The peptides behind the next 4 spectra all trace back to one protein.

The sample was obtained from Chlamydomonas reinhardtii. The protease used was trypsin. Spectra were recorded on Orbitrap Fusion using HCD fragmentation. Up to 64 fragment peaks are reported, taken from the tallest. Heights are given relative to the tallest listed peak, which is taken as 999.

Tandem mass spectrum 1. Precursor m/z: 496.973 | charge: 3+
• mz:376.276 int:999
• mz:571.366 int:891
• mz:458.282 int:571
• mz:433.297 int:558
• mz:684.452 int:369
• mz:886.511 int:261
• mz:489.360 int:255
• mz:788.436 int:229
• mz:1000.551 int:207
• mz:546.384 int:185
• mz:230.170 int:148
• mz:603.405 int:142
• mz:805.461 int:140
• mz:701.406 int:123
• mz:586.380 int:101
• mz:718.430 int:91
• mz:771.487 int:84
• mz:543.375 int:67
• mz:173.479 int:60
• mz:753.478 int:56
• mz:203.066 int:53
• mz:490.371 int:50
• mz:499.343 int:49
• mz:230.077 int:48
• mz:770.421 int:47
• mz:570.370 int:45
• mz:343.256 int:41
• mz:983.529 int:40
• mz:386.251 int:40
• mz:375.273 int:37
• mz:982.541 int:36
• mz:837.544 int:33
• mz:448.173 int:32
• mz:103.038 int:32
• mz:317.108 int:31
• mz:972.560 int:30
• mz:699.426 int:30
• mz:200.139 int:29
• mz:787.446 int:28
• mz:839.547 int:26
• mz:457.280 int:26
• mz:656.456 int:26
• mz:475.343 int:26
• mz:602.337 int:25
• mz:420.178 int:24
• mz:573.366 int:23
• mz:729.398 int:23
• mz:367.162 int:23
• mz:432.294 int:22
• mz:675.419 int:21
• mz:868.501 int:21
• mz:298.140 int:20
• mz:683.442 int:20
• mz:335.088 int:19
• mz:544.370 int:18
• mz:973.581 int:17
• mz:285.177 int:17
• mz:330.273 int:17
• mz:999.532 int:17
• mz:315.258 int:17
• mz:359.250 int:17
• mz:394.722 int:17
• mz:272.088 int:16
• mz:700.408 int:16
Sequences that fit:
- [TMT6plex]-LDILSDNIK[TMT6plex], 0.99
Peak identities: 203.066 is internal SD, 230.077 is internal DN, 230.170 is intact tag, 315.258 is a1, 317.108 is internal SDN, 343.256 is b1, 359.250 is y1-NH3, 376.276 is y1, 394.722 is y5-NH3++, 458.282 is b2, 489.360 is y2, 543.375 is a3, 571.366 is b3, 586.380 is y3-NH3, 603.405 is y3, 656.456 is a4, 684.452 is b4, 701.406 is y4-NH3, 718.430 is y4, 753.478 is b5-H2O, 771.487 is b5, 787.446 is y5-H2O, 788.436 is y5-NH3, 805.461 is y5, 868.501 is b6-H2O, 886.511 is b6, 972.560 is a7, 982.541 is b7-H2O, 983.529 is b7-NH3, 1000.551 is b7

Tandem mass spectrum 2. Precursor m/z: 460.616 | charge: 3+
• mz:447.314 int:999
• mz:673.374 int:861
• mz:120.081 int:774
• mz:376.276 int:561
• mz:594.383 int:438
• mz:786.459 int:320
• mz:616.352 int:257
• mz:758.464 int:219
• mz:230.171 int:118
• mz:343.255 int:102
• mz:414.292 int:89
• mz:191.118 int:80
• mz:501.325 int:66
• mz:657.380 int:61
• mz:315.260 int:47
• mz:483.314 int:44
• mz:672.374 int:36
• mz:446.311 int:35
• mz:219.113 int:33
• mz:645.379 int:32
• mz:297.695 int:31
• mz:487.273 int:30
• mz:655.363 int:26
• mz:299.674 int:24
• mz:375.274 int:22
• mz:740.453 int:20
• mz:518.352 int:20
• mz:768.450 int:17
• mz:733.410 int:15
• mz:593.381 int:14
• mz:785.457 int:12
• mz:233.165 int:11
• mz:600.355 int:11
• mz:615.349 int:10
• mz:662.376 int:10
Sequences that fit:
- [TMT6plex]-IASDGLFAK[TMT6plex], 0.99
Peak identities: 120.081 is imm. F, 191.118 is internal FA-CO, 219.113 is internal FA, 230.171 is intact tag, 297.695 is y3++, 315.260 is a1, 343.255 is b1, 376.276 is y1, 414.292 is b2, 447.314 is y2, 483.314 is b3-H2O, 501.325 is b3, 594.383 is y3, 616.352 is b4, 645.379 is a5, 655.363 is b5-H2O, 673.374 is b5, 758.464 is a6, 768.450 is b6-H2O, 786.459 is b6

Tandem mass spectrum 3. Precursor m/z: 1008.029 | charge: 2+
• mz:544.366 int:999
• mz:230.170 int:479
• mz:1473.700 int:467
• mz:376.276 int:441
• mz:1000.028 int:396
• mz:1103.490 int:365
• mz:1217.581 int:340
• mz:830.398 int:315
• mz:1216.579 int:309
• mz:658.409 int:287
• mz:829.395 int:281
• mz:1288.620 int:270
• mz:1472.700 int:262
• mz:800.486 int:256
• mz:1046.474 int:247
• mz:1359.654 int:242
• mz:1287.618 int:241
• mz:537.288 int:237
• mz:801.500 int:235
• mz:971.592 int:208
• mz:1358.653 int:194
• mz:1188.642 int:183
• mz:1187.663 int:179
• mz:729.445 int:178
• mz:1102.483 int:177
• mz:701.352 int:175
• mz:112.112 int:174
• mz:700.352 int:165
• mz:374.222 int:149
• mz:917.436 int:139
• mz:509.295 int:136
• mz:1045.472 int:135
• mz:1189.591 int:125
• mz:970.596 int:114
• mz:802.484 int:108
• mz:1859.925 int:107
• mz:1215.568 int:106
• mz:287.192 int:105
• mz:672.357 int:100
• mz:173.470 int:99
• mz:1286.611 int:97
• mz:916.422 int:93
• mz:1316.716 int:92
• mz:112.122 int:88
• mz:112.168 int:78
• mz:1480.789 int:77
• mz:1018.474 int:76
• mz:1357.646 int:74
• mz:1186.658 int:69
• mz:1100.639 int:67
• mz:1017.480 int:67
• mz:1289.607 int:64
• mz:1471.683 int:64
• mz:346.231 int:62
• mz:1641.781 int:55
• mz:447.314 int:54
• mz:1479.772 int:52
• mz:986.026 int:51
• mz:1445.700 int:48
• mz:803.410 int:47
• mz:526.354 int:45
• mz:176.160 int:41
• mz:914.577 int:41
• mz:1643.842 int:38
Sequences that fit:
- [TMT6plex]-GSYYESEGIAANPAK[TMT6plex], 0.99
Peak identities: 230.170 is intact tag, 287.192 is b1, 346.231 is a2, 374.222 is b2, 376.276 is y1, 447.314 is y2, 509.295 is a3, 526.354 is y3-H2O, 537.288 is b3, 544.366 is y3, 658.409 is y4, 672.357 is a4, 700.352 is b4, 729.445 is y5, 800.486 is y6, 829.395 is b5, 916.422 is b6, 970.596 is y8, 1017.480 is a7, 1045.472 is b7, 1102.483 is b8, 1186.658 is y10, 1215.568 is b9, 1286.611 is b10, 1357.646 is b11, 1471.683 is b12

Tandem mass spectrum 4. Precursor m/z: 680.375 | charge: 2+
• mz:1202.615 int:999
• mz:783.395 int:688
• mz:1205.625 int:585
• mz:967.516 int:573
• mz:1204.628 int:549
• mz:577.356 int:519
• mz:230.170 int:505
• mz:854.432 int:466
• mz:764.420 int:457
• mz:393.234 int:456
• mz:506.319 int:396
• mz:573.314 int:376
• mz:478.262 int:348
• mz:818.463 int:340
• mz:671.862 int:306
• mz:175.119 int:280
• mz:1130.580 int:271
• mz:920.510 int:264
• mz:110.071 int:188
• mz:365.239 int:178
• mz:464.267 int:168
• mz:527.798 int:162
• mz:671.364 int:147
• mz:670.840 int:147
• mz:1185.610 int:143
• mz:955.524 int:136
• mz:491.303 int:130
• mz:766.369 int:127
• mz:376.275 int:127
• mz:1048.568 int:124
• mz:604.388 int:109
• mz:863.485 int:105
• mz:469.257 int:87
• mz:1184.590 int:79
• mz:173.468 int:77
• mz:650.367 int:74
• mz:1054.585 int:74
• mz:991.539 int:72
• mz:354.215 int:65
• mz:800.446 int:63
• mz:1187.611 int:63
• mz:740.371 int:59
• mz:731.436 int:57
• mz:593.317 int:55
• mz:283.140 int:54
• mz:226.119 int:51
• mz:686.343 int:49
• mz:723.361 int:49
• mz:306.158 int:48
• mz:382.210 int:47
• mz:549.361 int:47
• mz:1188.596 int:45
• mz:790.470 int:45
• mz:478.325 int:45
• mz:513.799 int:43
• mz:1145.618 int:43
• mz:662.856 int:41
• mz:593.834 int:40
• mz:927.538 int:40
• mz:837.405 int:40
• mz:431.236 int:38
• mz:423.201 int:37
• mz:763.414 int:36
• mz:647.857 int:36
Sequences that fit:
- [TMT6plex]-YLAPGSHVMR, 0.99
Peak identities: 110.071 is imm. H, 175.119 is y1, 226.119 is internal APG, 230.170 is intact tag, 306.158 is y2, 365.239 is a1, 393.234 is b1, 469.257 is b7-H2O++, 478.262 is b7++, 478.325 is a2, 506.319 is b2, 527.798 is b8++, 549.361 is a3, 577.356 is b3, 593.317 is b9++, 671.364 is precursor-H2O++, 671.862 is precursor-NH3++, 686.343 is y6, 731.436 is b5, 766.369 is y7-NH3, 783.395 is y7, 790.470 is a6, 800.446 is b6-H2O, 818.463 is b6, 837.405 is y8-NH3, 854.432 is y8, 955.524 is b7, 967.516 is y9, 1054.585 is b8

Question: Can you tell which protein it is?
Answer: Hydroxyproline-rich cell wall protein (CHLRE_16g693600v5, A0A2K3CSD7).

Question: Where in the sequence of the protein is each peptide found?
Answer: LDILSDNIK (35-43), YLAPGSHVMR (44-53), GSYYESEGIAANPAK (75-89), IASDGLFAK (145-153).

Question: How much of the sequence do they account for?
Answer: In residues: 43 of 385, or 11%.